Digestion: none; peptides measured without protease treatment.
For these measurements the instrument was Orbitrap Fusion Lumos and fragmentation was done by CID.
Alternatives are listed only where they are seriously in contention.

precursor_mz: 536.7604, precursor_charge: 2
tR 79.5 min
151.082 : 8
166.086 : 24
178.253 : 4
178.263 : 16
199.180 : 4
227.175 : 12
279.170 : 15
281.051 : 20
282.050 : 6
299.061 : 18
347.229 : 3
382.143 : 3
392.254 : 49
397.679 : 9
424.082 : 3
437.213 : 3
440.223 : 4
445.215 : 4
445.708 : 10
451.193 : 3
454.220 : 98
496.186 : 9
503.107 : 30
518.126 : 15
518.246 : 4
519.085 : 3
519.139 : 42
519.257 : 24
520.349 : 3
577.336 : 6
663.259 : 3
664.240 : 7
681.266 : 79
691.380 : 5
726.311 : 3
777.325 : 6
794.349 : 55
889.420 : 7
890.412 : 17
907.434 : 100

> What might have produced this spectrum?
SM[+15.9949]FNGQLLF (99%)

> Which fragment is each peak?
166.086 y1, 279.170 y2, 392.254 y3, 577.336 y5, 691.380 y6, 382.143 b3, 496.186 b4, 681.266 b6, 794.349 b7, 907.434 b8, 663.259 b6-18, 664.240 b6-17, 777.325 b7-17, 889.420 b8-18, 890.412 b8-17, 199.180 LL-28 internal, 227.175 LL internal

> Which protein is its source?
Heterogeneous nuclear ribonucleoprotein M (HNRNPM, P52272), residues 262 to 270.

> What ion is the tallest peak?
Peak m/z 907.434 -> b8: the first 8 residues (SMFNGQLL), charge 1+.